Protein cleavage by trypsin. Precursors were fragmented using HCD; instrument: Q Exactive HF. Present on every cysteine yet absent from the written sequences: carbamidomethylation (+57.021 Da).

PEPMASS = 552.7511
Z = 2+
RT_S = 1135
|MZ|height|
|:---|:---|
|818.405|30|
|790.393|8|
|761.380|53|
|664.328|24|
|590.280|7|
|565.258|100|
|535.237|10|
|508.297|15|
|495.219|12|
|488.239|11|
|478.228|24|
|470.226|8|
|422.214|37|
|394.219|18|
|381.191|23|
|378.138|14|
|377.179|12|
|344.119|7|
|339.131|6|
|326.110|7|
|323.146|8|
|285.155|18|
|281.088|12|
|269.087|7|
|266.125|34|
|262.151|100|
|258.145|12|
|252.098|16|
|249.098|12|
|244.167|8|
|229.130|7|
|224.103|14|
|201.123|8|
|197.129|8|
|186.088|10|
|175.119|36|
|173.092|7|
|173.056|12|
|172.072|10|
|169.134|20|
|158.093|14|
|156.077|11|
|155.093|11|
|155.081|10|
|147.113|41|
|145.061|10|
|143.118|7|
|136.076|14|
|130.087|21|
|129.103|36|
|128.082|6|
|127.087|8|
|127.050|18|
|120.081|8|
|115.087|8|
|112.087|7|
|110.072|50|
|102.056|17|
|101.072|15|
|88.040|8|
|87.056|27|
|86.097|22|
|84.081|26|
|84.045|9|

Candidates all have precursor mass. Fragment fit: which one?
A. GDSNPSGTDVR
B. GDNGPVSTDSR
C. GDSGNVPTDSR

B - GDNGPVSTDSR. For the b and y ions, the match counts are 2 for A, 11 for B and 5 for C.

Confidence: confident
Fragment matches: immonium N 87.056 | immonium D 88.040 | immonium R-NH3 112.087 | a2 145.061 | y1-NH3 158.093 | b2 173.056 | y1 175.119 | y2 262.151 | b3-H2O 269.087 | b4-H2O 326.110 | b4 344.119 | y3 377.179 | y7++ 381.191 | y4 478.228 | y5 565.258 | y6 664.328 | y7 761.380 | y8 818.405